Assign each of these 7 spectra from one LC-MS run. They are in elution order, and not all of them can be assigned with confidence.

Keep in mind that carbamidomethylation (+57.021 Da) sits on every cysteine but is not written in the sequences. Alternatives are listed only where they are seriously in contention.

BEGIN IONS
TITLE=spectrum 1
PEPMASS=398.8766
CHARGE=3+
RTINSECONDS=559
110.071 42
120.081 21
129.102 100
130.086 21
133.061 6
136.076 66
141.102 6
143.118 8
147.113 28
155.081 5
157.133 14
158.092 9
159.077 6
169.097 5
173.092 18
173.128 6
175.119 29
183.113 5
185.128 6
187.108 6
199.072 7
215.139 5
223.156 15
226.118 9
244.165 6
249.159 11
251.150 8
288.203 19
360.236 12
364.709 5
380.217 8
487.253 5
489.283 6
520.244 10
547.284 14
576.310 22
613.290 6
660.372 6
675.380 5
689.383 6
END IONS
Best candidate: DKEFVSEGKR 98%
Mods: none; Matched intensity: 21%; Backbone bonds with an ion: 5 of 9; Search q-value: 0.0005
Peak annotations:
y1: 175.119
y3: 360.236
y4: 489.283
y5: 576.310
y6: 675.380
b4: 520.244
y1-NH3: 158.092
b2-H2O: 226.118
imm(F): 120.081

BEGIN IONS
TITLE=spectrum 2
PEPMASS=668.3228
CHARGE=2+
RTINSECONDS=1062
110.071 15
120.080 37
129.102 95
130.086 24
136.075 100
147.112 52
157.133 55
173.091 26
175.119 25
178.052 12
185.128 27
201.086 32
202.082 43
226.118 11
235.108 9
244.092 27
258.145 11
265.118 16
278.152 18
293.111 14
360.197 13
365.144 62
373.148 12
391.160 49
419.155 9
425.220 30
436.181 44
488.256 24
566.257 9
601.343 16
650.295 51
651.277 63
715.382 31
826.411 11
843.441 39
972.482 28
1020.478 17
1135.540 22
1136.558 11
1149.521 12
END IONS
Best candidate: AEYEQNLQNAR 90%
Mods: none; Matched intensity: 31%; Backbone bonds with an ion: 8 of 10; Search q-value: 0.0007
Peak annotations:
y1: 175.119
y3: 360.197
y4: 488.256
y5: 601.343
y6: 715.382
y7: 843.441
y8: 972.482
y9: 1135.540
b2: 201.086
y7-NH3: 826.411
a2: 173.091
imm(Y): 136.075

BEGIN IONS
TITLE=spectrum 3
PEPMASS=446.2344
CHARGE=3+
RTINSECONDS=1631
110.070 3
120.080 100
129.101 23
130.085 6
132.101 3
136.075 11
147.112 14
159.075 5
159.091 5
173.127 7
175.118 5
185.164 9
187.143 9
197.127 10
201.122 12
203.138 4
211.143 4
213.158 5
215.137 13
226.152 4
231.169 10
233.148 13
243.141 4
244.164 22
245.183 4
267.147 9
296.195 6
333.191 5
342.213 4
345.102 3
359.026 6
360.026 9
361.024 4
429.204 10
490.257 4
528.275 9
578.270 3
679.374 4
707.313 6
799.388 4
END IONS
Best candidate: FFDNDINKVPK 60%; else something else 40%
Peak annotations:
y1: 147.112
y2: 244.164
y1-H2O: 129.101
y1-NH3: 130.085
a2: 267.147
internal NKV: 342.213
internal DND: 345.102
imm(F): 120.080

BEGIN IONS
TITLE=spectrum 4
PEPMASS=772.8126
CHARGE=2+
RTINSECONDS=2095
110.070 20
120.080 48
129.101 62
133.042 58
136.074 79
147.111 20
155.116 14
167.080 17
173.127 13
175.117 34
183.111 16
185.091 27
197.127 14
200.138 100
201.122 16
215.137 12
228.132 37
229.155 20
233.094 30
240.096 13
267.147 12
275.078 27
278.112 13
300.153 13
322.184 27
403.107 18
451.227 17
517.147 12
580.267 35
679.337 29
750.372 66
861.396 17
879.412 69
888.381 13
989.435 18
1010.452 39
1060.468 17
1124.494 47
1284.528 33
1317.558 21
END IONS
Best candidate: EMCNMEAVEEFR 99%
Mods: only the fixed ones; Matched intensity: 52%; Backbone bonds with an ion: 10 of 11; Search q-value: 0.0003
Peak annotations:
y1: 175.117
y2: 322.184
y3: 451.227
y4: 580.267
y5: 679.337
y6: 750.372
y7: 879.412
y8: 1010.452
y9: 1124.494
y10: 1284.528
y7-H2O: 861.396
b3-H2O: 403.107
b4-H2O: 517.147
a2: 233.094
internal CN: 275.078
internal EAV: 300.153
imm(F): 120.080
imm(C(cam)): 133.042

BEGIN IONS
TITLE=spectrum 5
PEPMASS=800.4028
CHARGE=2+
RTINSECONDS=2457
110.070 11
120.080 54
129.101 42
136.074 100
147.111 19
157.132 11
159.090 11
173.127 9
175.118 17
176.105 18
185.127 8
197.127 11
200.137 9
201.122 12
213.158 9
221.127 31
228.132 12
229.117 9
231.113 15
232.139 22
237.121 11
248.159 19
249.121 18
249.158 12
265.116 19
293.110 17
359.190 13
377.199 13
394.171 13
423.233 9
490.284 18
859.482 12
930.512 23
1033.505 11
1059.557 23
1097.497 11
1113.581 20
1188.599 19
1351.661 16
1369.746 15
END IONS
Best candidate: FTYEEAQQIIETK 99%
Mods: none; Matched intensity: 67%; Backbone bonds with an ion: 9 of 12; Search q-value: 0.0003
Peak annotations:
y1: 147.111
y2: 248.159
y3: 377.199
y4: 490.284
y7: 859.482
y8: 930.512
y9: 1059.557
y10: 1188.599
y11: 1351.661
b2: 249.121
y1-H2O: 129.101
y3-H2O: 359.190
b2-H2O: 231.113
b3-H2O: 394.171
a2: 221.127
internal TY-CO: 237.121
internal TY: 265.116
internal YE: 293.110
imm(F): 120.080
imm(Y): 136.074

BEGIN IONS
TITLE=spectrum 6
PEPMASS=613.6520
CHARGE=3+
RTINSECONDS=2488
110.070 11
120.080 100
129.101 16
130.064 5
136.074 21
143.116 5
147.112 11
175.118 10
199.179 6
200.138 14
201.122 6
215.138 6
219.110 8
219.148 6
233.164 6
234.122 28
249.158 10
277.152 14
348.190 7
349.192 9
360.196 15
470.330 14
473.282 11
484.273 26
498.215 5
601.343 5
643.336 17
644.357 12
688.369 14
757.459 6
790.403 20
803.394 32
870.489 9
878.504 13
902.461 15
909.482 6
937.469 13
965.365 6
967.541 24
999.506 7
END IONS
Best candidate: KAGDTGIFFVDSQLGQR 99%
Mods: none; Matched intensity: 48%; Backbone bonds with an ion: 10 of 16; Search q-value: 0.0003
Peak annotations:
y1: 175.118
y3: 360.196
y4: 473.282
y5: 601.343
y6: 688.369
y7: 803.394
y8: 902.461
b2: 200.138
b7: 643.336
b8: 790.403
b9: 937.469
b3-H2O++: 120.080
a9: 909.482

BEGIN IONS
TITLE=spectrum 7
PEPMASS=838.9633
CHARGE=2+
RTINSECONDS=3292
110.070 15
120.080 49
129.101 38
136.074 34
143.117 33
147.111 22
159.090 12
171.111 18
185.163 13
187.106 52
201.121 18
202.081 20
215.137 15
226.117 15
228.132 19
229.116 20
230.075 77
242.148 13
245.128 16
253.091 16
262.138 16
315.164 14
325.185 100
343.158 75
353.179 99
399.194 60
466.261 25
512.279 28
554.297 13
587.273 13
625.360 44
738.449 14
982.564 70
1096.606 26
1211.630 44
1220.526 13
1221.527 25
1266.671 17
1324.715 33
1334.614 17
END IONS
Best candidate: [-17.0265]-QAAVLDNPFILLHDK 90%
Mods: cyclisation to pyroglutamate on the N-terminus; Matched intensity: 80%; Backbone bonds with an ion: 10 of 14; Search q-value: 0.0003
Peak annotations:
y1: 147.111
y2: 262.138
y3: 399.194
y4: 512.279
y5: 625.360
y6: 738.449
y8: 982.564
y9: 1096.606
y10: 1211.630
y11: 1324.715
b4: 353.179
b5: 466.261
y1-H2O: 129.101
a3: 226.117
a4: 325.185
internal AV-CO: 143.117
internal AV: 171.111
internal LD-CO: 201.121
internal DN-CO: 202.081
internal LD: 229.116
internal DN: 230.075
internal AAV: 242.148
internal PF: 245.128
internal HD: 253.091
internal LDN: 343.158
imm(H): 110.070
imm(F): 120.080

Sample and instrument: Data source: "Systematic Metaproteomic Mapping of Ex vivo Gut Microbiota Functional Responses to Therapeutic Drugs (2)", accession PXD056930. Ex vivo fecal microbiota cultured with drugs; proteins trypsin-digested; label-free nanoLC-MS/MS on C18 tip column, 1 h gradient, Orbitrap Exploris 480, DDA top-15 HCD. Proteins were proteolysed with trypsin. Acquisition: HCD on Orbitrap Exploris 480.